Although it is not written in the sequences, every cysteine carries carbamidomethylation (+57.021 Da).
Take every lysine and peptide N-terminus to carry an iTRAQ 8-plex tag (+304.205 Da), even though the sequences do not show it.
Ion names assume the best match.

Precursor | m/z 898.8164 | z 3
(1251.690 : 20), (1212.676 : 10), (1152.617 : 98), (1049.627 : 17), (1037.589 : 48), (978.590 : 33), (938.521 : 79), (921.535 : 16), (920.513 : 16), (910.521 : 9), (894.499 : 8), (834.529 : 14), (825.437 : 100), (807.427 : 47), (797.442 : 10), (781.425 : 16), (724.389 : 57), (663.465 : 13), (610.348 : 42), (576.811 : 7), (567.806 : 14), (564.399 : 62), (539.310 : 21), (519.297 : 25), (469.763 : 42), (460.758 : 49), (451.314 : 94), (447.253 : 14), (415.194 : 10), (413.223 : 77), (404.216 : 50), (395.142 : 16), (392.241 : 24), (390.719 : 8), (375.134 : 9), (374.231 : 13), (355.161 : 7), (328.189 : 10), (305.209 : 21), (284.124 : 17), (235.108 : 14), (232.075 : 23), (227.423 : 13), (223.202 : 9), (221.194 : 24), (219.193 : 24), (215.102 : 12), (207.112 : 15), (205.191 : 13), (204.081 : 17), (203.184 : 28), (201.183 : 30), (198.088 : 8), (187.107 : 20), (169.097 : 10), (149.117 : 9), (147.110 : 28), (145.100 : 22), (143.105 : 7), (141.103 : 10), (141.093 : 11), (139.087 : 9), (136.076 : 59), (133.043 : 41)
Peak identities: 133.043 [immonium C(cam)] | 136.076 [immonium Y] | 187.107 [int(VD-CO)] | 204.081 [int(CA-CO)] | 207.112 [int(AY-CO)] | 215.102 [int(VD)] | 232.075 [int(CA)] | 235.108 [int(AY)] | 305.209 [cleaved tag] | 375.134 [int(DVC)] | 392.241 [b1] | 451.314 [y1] | 539.310 [b2] | 564.399 [y2] | 610.348 [b3] | 663.465 [y3] | 724.389 [b4] | 797.442 [a5] | 807.427 [b5-H2O] | 825.437 [b5] | 834.529 [y5] | 910.521 [a6] | 920.513 [b6-H2O] | 938.521 [b6] | 978.590 [y7] | 1037.589 [b7] | 1049.627 [y8] | 1152.617 [b8] | 1212.676 [y9] | 1251.690 [b9]
Likeliest peptide: SFANTLVDVCAYAGSGNVLK
Estimated probability: 99%
Other contenders: n/a
Mods: only the fixed ones
Stretches of unproven order: C10-A11, G14-S15, G16-N17

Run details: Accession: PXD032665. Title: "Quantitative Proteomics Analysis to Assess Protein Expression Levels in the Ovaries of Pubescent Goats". The material is from Capra hircus. Experimental condition: strain: Anhui white goat; material: ovary; itraq mix: prepubertal and pubertal ovaries. Digestion of the proteins employed trypsin. Acquired on Q Exactive HF.